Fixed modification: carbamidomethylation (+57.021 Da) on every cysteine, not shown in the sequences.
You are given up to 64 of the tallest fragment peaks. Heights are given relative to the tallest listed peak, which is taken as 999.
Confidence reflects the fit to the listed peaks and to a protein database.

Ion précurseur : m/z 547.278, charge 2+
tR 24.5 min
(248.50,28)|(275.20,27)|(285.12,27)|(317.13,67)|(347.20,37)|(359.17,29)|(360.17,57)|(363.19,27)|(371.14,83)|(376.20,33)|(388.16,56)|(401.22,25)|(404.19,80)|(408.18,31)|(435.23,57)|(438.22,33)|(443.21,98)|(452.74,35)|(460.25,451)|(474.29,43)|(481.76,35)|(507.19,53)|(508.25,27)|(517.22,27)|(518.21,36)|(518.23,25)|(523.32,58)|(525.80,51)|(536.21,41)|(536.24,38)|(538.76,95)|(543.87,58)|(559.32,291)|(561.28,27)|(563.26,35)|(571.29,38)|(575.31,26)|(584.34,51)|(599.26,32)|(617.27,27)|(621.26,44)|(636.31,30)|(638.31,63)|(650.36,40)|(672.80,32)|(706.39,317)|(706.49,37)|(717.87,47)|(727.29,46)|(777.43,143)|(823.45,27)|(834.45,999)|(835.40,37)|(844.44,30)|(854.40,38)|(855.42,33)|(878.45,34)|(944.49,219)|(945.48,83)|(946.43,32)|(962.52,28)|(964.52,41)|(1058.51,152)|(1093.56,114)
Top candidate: MQGAFVPSTR, confident
Modified residues: none
Calculated monoisotopic mass: 1092.5386 Da
Protein's organism: Caulobacter vibrioides
Observed mass: 1092.541 Da
Fragment ions:
317.13 b3
360.17 a4
363.19 y3
371.14 b4-NH3
388.16 b4
460.25 y4
481.76 y9²⁺
517.22 b5-H2O
518.21 b5-NH3
538.76 precursor-NH3²⁺
559.32 y5
617.27 b6-NH3
706.39 y6
777.43 y7
834.45 y8
944.49 y9-H2O
945.48 y9-NH3

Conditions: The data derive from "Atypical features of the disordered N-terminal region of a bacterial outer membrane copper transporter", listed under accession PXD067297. Source organism: Caulobacter vibrioides NA1000. Sample conditions: strain: NA1000; medium: PYE. The proteins underwent trypsin digestion. Spectra from timsTOF Pro.